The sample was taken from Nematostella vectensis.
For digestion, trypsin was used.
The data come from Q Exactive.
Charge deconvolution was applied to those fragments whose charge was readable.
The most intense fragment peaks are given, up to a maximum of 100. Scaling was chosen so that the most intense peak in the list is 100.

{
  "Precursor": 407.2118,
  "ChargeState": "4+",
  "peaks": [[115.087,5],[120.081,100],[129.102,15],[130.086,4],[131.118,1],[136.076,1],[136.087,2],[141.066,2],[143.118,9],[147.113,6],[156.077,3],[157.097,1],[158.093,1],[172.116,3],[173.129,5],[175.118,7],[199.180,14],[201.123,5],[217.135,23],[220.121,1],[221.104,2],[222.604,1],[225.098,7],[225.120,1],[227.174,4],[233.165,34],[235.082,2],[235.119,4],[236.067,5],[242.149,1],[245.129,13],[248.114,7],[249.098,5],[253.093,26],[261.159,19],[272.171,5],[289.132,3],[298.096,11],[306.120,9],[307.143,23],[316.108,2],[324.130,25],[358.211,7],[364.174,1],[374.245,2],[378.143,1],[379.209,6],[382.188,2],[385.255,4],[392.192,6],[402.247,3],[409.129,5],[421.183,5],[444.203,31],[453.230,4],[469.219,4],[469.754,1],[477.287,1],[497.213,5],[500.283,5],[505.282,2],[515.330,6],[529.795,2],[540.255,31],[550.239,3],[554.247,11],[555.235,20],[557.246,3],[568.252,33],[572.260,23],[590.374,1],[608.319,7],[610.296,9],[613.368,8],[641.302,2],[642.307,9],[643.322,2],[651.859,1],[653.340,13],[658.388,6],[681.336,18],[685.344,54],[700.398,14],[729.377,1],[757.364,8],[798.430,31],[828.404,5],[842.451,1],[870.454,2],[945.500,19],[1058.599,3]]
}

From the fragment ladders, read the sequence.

Precursor m/z 407.2118 at 4+ works out to 1624.818 Da neutral mass.

y-ion series, C-terminus onward, starting at 19.018 (water plus a proton):
y1 147.113: +128.095 = K
y2 307.143: +160.030 = C(+57.02)
y3 444.203: +137.060 = H
y4 572.260: +128.057 = Q
y5 685.344: +113.084 = L/I
y6 798.430: +113.086 = L/I
y7 945.500: +147.070 = F
Subtracting the last y ion from MH+: 680.33 = unidentified residues

Here is the b series, read from the N-terminus and starting from a proton (1.007):
b? 324.130: +323.123 = possibly H + W (order not shown)
b? 421.183: +97.053 = P
b? 568.252: +147.069 = F
b? 681.336: +113.084 = L/I
b? 828.404: +147.068 = F

What the steps support is [323.123 Da]PFLFLLQHC[Carbamidomethyl]K; they leave the rest open. Any L could be I.

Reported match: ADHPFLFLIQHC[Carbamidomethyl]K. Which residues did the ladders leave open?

The gap of 323.123 is ADH, calculated 323.123.
Its calculated mass is 1624.818 Da, and the precursor gives 1624.818.

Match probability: 0.99
What each peak is: [(120.081, "imm. F"), (685.344, "y5"), (233.165, "int(FL-28)"), (568.252, "b5"), (444.203, "y3"), (798.430, "y6"), (540.255, "a5"), (253.093, "int(DH)"), (324.130, "b3"), (307.143, "y2"), (572.260, "y4"), (217.135, "int(PF-28)"), (555.235, "y4-17"), (945.500, "y7"), (261.159, "int(FL)"), (681.336, "b6"), (129.102, "y1-18"), (199.180, "int(LI-28)"), (653.340, "a6"), (245.129, "int(PF)"), (554.247, "y4-18"), (298.096, "int(HC[Carbamidomethyl])"), (306.120, "b3-18"), (225.098, "int(DH-28)"), (358.211, "int(PFL)"), (147.113, "y1"), (379.209, "int(IQH)"), (497.213, "int(DHPF)"), (828.404, "b7"), (421.183, "b4"), (235.119, "int(HP)"), (227.174, "int(LI)"), (130.086, "y1-17"), (550.239, "b5-18"), (289.132, "y2-18"), (505.282, "int(PFLF)"), (374.245, "int(LFL)"), (382.188, "int(HPF)"), (529.795, "y8^2"), (222.604, "y3^2"), (651.859, "y10^2"), (242.149, "int(IQ)")]